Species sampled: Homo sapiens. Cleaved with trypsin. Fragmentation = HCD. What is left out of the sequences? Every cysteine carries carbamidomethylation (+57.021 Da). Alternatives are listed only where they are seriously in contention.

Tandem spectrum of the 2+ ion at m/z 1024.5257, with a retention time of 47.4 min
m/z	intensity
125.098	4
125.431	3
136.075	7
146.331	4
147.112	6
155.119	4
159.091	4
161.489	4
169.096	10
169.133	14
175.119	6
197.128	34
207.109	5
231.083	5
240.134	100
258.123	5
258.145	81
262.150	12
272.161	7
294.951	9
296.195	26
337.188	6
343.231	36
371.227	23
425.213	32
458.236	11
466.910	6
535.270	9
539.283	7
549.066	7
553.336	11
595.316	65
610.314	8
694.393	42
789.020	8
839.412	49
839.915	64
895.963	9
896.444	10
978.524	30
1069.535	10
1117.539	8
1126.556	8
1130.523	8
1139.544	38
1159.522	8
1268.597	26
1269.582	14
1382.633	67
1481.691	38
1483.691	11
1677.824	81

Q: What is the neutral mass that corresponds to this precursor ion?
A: With 1.00728 as the proton mass, (m/z − 1.00728) × 2 = 2047.037 Da.

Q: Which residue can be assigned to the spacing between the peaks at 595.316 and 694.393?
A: A residue mass of 99.068, that of valine (V), matches the observed gap of 99.077.

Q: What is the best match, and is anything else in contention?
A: VSALPVVNECGQ[Deamidated]VVGLYSR, confident

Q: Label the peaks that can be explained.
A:
y1 +R 175.119
y2 +S 262.150
y3 +Y 425.213
y5 +GL 595.316
y6 +V 694.393
y10 1139.544
y11 +E 1268.597
y12 +N 1382.633
y13 +V 1481.691
y15 +PV 1677.824
y15^2 839.412
y16^2 +L 895.963
b3 +VSA 258.145
b4 +L 371.227
b10 1069.535
b11 +G 1126.556
b2-H2O 169.096
b3-H2O 240.134
a4 343.231
internal PV-CO 169.133
internal PV 197.128
internal SAL 272.161
internal PVV 296.195
internal PVVNE 539.283
imm. Y 136.075
y15^2 13C 839.915